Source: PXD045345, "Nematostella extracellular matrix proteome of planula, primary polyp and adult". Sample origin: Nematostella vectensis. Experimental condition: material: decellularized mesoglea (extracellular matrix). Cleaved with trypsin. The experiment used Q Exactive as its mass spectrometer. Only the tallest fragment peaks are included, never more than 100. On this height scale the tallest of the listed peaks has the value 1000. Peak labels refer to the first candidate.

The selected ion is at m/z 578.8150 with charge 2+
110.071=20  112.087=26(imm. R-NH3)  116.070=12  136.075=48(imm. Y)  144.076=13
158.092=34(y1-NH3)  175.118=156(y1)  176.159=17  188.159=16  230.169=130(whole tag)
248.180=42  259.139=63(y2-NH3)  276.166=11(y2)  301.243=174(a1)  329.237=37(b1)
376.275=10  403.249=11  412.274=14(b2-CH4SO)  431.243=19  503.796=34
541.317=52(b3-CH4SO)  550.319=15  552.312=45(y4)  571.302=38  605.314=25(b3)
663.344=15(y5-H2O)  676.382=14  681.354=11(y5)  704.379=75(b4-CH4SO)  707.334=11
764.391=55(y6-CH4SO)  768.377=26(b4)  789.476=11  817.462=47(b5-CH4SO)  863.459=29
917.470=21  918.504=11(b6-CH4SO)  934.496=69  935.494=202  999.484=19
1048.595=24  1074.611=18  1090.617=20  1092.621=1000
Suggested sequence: [TMT6plex]-VM[Oxidation]EYITR (confidence 99%)
Mods: a TMT 6/10/11-plex tag on the N-terminus and oxidation on M2
Cleavages seen: 6 of 6
Order not fixed by the main ion series: none